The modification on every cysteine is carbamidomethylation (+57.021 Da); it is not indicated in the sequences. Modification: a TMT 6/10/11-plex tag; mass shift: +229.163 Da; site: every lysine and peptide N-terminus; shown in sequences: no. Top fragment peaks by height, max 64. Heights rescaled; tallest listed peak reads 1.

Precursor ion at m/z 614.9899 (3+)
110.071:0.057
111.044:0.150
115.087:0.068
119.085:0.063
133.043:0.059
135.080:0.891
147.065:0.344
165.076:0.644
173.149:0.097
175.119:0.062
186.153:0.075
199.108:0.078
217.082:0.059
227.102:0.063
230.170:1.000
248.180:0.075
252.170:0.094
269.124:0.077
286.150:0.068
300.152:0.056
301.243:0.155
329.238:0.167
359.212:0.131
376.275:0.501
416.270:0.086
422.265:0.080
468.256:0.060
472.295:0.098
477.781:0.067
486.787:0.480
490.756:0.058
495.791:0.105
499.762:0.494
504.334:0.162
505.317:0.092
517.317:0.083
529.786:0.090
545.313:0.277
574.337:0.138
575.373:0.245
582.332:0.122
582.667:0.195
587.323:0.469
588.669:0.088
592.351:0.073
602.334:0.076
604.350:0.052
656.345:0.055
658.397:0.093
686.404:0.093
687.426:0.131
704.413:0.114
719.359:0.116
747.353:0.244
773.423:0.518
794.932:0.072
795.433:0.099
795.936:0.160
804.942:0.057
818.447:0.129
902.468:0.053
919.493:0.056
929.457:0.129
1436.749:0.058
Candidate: VSELDERIS(ph)EK
Match confidence: 0.99
Modifications: phosphorylation on S9
Molecular formula: C70[13C]8H134N17[15N]2O29P
Calculated mass: 1841.9542 Da
Explained intensity: 39%
Taxon: Homo sapiens
Peak annotations:
- y1, 376.275
- y2, 505.317
- b1, 329.238
- b2, 416.270
- b3, 545.313
- b4, 658.397
- b5, 773.423
- b6, 902.468
- b7++, 529.786
- y3-H3PO4, 574.337
- y4-H3PO4, 687.426
- y5-H3PO4++, 422.265
- y6-H3PO4++, 486.787
- a1, 301.243
- a3, 517.317
- precursor-H3PO4+++, 582.332
- tag ion, 230.170
- precursor-H3PO4+++ isotope, 582.667

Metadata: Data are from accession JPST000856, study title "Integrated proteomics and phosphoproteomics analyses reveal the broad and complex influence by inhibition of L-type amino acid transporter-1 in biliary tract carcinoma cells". Species: Homo sapiens. Conditions of this sample: strain: HuCCT1; material: biliary tract cancer cells; extract: IMAC phosphopeptide enrichment. The digestion used trypsin. Instrument of acquisition: Q Exactive.